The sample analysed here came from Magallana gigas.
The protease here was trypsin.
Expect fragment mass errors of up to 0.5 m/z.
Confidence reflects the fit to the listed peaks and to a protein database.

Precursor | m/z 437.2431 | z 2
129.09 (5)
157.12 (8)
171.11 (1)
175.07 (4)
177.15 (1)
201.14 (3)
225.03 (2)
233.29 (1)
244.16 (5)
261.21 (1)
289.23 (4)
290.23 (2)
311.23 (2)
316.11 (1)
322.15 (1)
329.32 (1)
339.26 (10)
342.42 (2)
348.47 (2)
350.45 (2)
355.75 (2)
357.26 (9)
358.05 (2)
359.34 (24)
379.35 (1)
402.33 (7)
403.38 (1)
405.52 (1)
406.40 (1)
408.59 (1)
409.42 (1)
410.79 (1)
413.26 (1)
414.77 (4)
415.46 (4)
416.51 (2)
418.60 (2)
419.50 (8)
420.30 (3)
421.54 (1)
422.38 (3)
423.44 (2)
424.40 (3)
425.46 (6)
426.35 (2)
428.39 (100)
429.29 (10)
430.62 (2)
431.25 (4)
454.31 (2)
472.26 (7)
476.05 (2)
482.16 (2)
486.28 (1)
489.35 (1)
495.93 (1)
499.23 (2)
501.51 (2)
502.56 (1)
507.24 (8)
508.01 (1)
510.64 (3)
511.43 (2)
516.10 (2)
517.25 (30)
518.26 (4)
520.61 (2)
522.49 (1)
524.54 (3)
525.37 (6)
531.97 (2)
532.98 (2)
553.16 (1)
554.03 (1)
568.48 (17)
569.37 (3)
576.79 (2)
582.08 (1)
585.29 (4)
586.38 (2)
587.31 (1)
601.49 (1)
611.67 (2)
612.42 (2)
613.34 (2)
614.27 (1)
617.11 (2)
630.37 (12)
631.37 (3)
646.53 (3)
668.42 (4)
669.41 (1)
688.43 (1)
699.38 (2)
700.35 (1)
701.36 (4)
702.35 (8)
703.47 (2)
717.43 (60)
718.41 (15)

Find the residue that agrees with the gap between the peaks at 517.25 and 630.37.
Spacing 113.12 -> leucine or isoleucine (L/I), residue mass 113.08.

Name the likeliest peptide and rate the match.
- GVSLDINR	99%

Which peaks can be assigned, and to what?
parent-H2O(2+) 428.39, y6 717.43, y4 517.25, y6(2+) 359.34, y6 iso1 718.41, y5 630.37, b4-H2O 339.26, b4 357.26, y3 402.33, b5 472.26, a2 129.09, b3 244.16, y2 289.23, y4 iso1 518.26, y1 175.07, b6 585.29, y5 iso1 631.37, y5-H2O 612.42, b6 iso1 586.38, y3 iso1 403.38

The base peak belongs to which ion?
The peak at m/z 428.39 comes from parent-H2O(2+), that is, the whole peptide after loss of water.

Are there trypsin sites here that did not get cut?
Missed sites: 0.

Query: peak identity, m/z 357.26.
m/z 357.26, ion b4, the first 4 residues (GVSL), charge 1+.